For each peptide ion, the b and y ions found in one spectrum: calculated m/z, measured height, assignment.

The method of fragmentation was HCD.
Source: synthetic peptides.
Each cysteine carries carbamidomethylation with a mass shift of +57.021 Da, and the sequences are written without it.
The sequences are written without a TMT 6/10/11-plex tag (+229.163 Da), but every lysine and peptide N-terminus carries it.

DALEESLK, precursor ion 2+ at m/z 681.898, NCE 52
[345.197,999] b(1), [376.276,160] y(1), [416.234,490] b(2), [489.360,40] y(2), [529.318,170] b(3), [576.392,30] y(3),
[658.361,120] b(4), [787.404,40] b(5)

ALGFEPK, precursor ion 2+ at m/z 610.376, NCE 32
[301.207,420] b(1), [376.276,70] y(1), [414.291,280] b(2), [471.313,180] b(3), [473.328,999] y(2), [602.371,140] y(3),
[618.381,190] b(4), [747.424,619] b(5), [749.440,100] y(4), [806.461,340] y(5), [844.477,20] b(6), [919.545,270] y(6)

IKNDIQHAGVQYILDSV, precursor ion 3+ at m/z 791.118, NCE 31
[118.086,45] y(1), [205.118,454] y(2), [320.145,91] y(3), [433.229,91] y(4), [465.295,318] b(4)²⁺, [521.837,45] b(5)²⁺,
[546.313,91] y(5), [585.866,318] b(6)²⁺, [654.395,500] b(7)²⁺, [689.914,454] b(8)²⁺, [718.425,454] b(9)²⁺, [767.959,772] b(10)²⁺,
[831.988,999] b(11)²⁺, [913.520,863] b(12)²⁺, [929.582,45] b(4), [970.062,545] b(13)²⁺, [1026.604,136] b(14)²⁺, [1084.117,182] b(15)²⁺,
[1170.725,45] b(6)

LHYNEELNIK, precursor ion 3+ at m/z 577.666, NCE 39
[240.660,150] b(2)²⁺, [322.192,150] b(3)²⁺, [343.254,340] b(1), [376.276,919] y(1), [379.213,739] b(4)²⁺, [443.735,719] b(5)²⁺,
[480.313,999] b(2), [489.360,420] y(2), [508.256,450] b(6)²⁺, [564.798,30] b(7)²⁺, [603.403,559] y(3), [621.819,20] b(8)²⁺,
[643.377,200] b(3), [716.487,220] y(4), [757.419,110] b(4), [845.529,50] y(5), [886.462,80] b(5), [974.572,30] y(6),
[1015.505,100] b(6), [1128.589,20] b(7)

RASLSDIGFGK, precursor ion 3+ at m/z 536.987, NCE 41
[193.639,20] b(1)²⁺, [272.674,40] b(3)²⁺, [290.686,10] y(3)²⁺, [329.216,10] b(4)²⁺, [372.732,50] b(5)²⁺, [376.276,90] y(1),
[386.271,30] b(1), [430.245,999] b(6)²⁺, [433.297,480] y(2), [486.787,30] b(7)²⁺, [515.298,70] b(8)²⁺, [544.340,10] b(3),
[580.366,140] y(3), [637.387,360] y(4), [657.424,20] b(4), [744.457,30] b(5), [750.471,70] y(5), [859.484,230] b(6),
[865.498,10] y(6), [952.530,10] y(7), [972.568,10] b(7), [1029.589,50] b(8)

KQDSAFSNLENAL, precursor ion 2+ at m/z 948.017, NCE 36
[132.102,10] y(1), [203.139,30] y(2), [317.182,10] y(3), [568.329,230] b(6)²⁺, [587.428,80] b(1), [611.845,290] b(7)²⁺,
[668.867,999] b(8)²⁺, [715.487,30] b(2), [725.409,280] b(9)²⁺, [789.930,290] b(10)²⁺, [830.514,150] b(3), [846.951,180] b(11)²⁺,
[882.470,40] b(12)²⁺, [917.546,40] b(4), [988.583,70] b(5), [1135.651,50] b(6), [1222.683,30] b(7), [1336.726,80] b(8),
[1449.810,20] b(9), [1578.853,10] b(10)

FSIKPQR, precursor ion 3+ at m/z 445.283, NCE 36
[175.119,519] y(1), [303.178,20] y(2), [377.239,100] b(1), [379.248,40] y(4)²⁺, [400.230,210] y(3), [435.790,50] y(5)²⁺,
[464.271,210] b(2), [467.810,999] b(4)²⁺, [479.306,190] y(6)²⁺, [516.336,30] b(5)²⁺, [577.355,120] b(3), [580.366,340] b(6)²⁺,
[757.488,30] y(4), [870.572,10] y(5), [957.604,60] y(6)

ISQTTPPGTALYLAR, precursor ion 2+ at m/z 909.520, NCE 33
[175.119,240] y(1), [246.156,40] y(2), [343.254,629] b(1), [359.240,50] y(3), [430.286,260] b(2), [481.277,20] y(9)²⁺,
[522.303,60] y(4), [529.803,60] y(10)²⁺, [558.345,310] b(3), [635.388,30] y(5), [659.393,400] b(4), [706.425,30] y(6),
[760.440,819] b(5), [807.472,20] y(7), [857.493,20] b(6), [864.494,30] y(8), [961.547,140] y(9), [1011.567,10] b(8),
[1058.599,999] y(10), [1112.615,40] b(9), [1159.647,220] y(11), [1183.652,80] b(10), [1260.695,220] y(12), [1296.736,70] b(11),
[1388.753,110] y(13), [1459.799,40] b(12), [1475.785,370] y(14), [1572.883,20] b(13), [1643.921,40] b(14)

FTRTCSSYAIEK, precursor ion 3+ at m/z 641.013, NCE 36
[317.697,90] b(3)²⁺, [368.221,70] b(4)²⁺, [376.276,809] y(1), [377.239,60] b(1), [448.237,70] b(5)²⁺, [478.286,40] b(2),
[491.753,90] b(6)²⁺, [505.318,999] y(2), [535.269,220] b(7)²⁺, [593.802,40] y(8)²⁺, [616.800,340] b(8)²⁺, [618.402,649] y(3),
[634.387,40] b(3), [652.319,609] b(9)²⁺, [689.440,659] y(4), [708.861,260] b(10)²⁺, [722.377,70] y(10)²⁺, [772.901,130] y(11)²⁺,
[773.382,390] b(11)²⁺, [852.503,230] y(5), [895.466,90] b(5), [939.535,160] y(6), [1026.567,110] y(7), [1069.530,80] b(7),
[1186.598,70] y(8), [1232.593,70] b(8), [1287.645,110] y(9), [1303.630,150] b(9), [1416.714,70] b(10), [1545.757,70] b(11)

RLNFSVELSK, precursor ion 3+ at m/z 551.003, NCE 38
[193.639,40] b(1)²⁺, [232.158,40] y(2)²⁺, [288.700,10] y(3)²⁺, [307.203,90] b(3)²⁺, [376.276,370] y(1), [380.737,60] b(4)²⁺,
[386.271,30] b(1), [424.253,500] b(5)²⁺, [463.308,999] y(2), [473.787,250] b(6)²⁺, [538.309,849] b(7)²⁺, [576.392,619] y(3),
[594.851,150] b(8)²⁺, [613.398,40] b(3), [638.367,50] b(9)²⁺, [705.434,500] y(4), [760.467,40] b(4), [804.503,130] y(5),
[847.499,120] b(5), [891.535,50] y(6), [946.567,60] b(6), [1038.603,10] y(7), [1075.610,130] b(7), [1188.694,20] b(8),
[1275.726,10] b(9)

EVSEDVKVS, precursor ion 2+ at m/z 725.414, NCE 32
[359.213,390] b(1), [458.281,270] b(2), [562.376,170] y(3), [623.358,869] b(7)²⁺, [661.445,490] y(4), [672.892,999] b(8)²⁺,
[674.356,110] b(4), [776.472,110] y(5), [789.383,649] b(5), [905.514,60] y(6), [992.546,260] y(7), [1091.615,260] y(8)

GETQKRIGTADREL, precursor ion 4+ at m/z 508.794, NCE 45
[132.102,160] y(1), [287.192,200] b(1), [386.905,140] b(6)³⁺, [416.234,549] b(2), [417.246,579] y(3), [443.607,30] b(8)³⁺,
[463.279,20] y(10)³⁺, [477.289,110] b(9)³⁺, [500.968,80] b(10)³⁺, [515.786,40] y(9)²⁺, [517.282,260] b(3), [532.273,110] y(4),
[539.310,999] b(11)³⁺, [539.648,749] y(12)³⁺, [603.310,190] y(5), [645.341,140] b(4), [704.357,110] y(6), [761.379,599] y(7),
[808.462,70] b(11)²⁺, [808.968,40] y(12)²⁺, [874.463,210] y(8)